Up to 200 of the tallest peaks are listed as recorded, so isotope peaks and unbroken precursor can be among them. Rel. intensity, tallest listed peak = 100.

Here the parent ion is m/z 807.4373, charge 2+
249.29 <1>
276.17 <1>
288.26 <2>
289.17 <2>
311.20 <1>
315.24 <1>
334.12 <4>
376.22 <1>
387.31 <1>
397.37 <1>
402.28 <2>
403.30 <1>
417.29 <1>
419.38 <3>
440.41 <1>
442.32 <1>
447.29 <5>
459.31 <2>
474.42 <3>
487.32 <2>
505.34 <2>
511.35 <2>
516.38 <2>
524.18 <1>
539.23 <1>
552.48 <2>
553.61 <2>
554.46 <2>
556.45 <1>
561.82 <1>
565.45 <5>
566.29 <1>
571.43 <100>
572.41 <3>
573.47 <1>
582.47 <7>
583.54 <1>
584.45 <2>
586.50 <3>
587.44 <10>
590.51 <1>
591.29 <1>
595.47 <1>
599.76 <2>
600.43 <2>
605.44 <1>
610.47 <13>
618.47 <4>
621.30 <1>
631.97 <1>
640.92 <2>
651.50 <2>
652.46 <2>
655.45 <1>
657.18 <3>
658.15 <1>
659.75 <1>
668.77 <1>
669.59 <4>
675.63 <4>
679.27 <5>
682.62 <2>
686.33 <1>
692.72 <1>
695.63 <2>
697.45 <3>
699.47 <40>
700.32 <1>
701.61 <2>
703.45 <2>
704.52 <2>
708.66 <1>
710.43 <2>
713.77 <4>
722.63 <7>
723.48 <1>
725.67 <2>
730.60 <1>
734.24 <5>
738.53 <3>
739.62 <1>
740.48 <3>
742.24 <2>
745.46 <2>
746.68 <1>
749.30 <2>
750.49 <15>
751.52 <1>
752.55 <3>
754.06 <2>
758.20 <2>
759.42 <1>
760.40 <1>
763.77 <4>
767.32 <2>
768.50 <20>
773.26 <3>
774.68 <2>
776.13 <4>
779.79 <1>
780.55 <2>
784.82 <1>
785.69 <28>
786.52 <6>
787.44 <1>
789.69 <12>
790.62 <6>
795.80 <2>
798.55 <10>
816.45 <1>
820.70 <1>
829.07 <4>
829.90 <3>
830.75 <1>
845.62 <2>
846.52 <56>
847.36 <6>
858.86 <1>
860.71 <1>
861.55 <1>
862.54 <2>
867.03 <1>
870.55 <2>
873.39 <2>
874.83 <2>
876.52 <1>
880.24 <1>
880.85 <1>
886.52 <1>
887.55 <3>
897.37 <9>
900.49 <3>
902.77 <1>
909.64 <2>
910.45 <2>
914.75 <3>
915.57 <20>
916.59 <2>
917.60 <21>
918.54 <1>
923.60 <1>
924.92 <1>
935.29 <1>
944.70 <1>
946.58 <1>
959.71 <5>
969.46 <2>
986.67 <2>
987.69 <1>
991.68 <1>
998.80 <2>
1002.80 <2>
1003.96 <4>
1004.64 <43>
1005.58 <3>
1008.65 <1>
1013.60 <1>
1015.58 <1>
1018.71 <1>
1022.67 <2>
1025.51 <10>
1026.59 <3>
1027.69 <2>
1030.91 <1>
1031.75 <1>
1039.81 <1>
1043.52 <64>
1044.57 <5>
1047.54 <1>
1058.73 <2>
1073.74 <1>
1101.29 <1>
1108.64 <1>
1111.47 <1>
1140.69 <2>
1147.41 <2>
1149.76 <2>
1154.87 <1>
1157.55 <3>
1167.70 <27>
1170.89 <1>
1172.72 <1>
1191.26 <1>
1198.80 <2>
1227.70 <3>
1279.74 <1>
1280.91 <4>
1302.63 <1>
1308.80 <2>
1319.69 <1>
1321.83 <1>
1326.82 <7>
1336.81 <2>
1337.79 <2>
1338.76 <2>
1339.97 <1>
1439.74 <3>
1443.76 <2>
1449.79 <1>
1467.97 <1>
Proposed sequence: VAYLYSAFQPSVLR, 99%
PTMs: none; Formula: C77H116N18O20; Monoisotopic mass: 1612.8613 Da; Matched intensity: 60%; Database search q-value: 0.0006; Source protein: Phosphoenolpyruvate-protein phosphotransferase (SAMN02745229_00590, A0A1M5TQV7); Location: 467-480; Species: Butyrivibrio fibrisolvens; Neutral mass: 1612.860 Da; Residues the ladder does not order: V1-A2
Explained peaks: 419.38 [a4], 447.29 [b4], 474.42 [y4], 571.43 [y5], 572.41 [y5 13C], 582.47 [a5], 584.45 [y10++], 610.47 [b5], 640.92 [y11++], 697.45 [b6], 699.47 [y6], 700.32 [y6 13C], 740.48 [a7], 750.49 [b7-H2O], 751.52 [b7-H2O 13C], 768.50 [b7], 798.55 [parent-H2O++], 846.52 [y7], 847.36 [y7 13C], 887.55 [a8], 900.49 [y8-NH3], 915.57 [b8], 916.59 [b8 13C], 917.60 [y8], 918.54 [y8 13C], 986.67 [y9-H2O], 987.69 [y9-H2O 13C], 1004.64 [y9], 1005.58 [y9 13C], 1025.51 [b9-H2O], 1043.52 [b9], 1044.57 [b9 13C], 1167.70 [y10], 1227.70 [b11], 1280.91 [y11], 1308.80 [b12-H2O], 1326.82 [b12], 1439.74 [b13], 1443.76 [y12]

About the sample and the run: Conditions of this sample: medium: YCFA medium. The protease used was trypsin. Fragmentation type: CID. Fragment m/z values are accurate only to about 0.5.